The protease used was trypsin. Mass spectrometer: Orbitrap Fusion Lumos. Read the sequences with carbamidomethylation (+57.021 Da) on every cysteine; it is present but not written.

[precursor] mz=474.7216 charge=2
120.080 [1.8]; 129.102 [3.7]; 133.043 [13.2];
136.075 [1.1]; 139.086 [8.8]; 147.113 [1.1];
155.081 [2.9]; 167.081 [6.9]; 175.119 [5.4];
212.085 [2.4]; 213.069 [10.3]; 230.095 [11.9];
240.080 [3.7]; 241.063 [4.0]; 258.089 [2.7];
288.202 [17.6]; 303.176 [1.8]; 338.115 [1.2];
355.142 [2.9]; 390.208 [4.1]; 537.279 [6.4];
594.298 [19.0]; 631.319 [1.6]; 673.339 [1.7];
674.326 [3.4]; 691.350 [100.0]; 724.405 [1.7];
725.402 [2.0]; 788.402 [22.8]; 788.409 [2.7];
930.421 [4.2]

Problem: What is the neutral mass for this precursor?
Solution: 947.429 Da. Working: subtract the proton mass 1.00728 from the m/z, then multiply by 2.

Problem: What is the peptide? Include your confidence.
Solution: CPPGFSGAR [confident]

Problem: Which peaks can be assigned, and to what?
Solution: immonium F 120.080, a1 133.043, int PG 155.081, y1 175.119, a2 230.095, b2-H2O 240.080, b2 258.089, y3 303.176, b3 355.142, y4 390.208, y5 537.279, y6 594.298, y7-H2O 673.339, y7-NH3 674.326, y7 691.350, y8 788.402

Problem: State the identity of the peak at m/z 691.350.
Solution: m/z 691.350 is y7: the last 7 residues (PGFSGAR), charge 1+.